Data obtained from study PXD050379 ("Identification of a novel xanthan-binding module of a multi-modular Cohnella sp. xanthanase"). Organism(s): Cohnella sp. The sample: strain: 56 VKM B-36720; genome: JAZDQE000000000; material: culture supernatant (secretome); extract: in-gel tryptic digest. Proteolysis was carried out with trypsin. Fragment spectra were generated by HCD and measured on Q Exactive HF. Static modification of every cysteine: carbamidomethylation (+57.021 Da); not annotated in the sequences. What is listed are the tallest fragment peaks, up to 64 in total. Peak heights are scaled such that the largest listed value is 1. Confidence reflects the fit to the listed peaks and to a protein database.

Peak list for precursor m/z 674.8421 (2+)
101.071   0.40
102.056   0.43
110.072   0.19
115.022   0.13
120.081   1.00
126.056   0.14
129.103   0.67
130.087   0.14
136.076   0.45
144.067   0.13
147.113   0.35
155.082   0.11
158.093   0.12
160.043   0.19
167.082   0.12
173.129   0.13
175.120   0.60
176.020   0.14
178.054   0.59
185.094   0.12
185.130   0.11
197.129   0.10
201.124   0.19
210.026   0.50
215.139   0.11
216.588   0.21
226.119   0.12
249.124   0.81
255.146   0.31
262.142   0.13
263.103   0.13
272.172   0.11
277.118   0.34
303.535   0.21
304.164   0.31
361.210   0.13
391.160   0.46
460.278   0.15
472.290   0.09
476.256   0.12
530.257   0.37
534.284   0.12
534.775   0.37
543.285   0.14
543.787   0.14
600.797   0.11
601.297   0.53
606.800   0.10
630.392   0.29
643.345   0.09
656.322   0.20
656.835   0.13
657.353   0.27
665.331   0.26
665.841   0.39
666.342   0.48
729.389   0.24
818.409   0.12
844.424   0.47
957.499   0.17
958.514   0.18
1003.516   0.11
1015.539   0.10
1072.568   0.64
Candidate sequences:
1. FEGGGEVNVVVDK (confidence 0.99)
Modifications: none; Formula: C59H93N15O21; Mass error: +1.9 ppm; Bond coverage: 8 of 12; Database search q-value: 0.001; From protein: M20/M25/M40 family metallo-hydrolase (KB449_10465, A0ABT6TEX2); Location: 233-245; Order not shown by the fragments: G5-V9
Matched peaks: 102.056 (Imm-E) | 120.081 (Imm-F) | 129.103 (y1-H2O) | 130.087 (y1-NH3) | 147.113 (y1) | 249.124 (a2) | 262.142 (y2) | 277.118 (b2) | 361.210 (y3) | 391.160 (b4) | 460.278 (y4) | 601.297 (y12²⁺) | 665.841 (p-H2O²⁺) | 666.342 (p-H2O²⁺ isotope) | 958.514 (y9) | 1015.539 (y10) | 1072.568 (y11)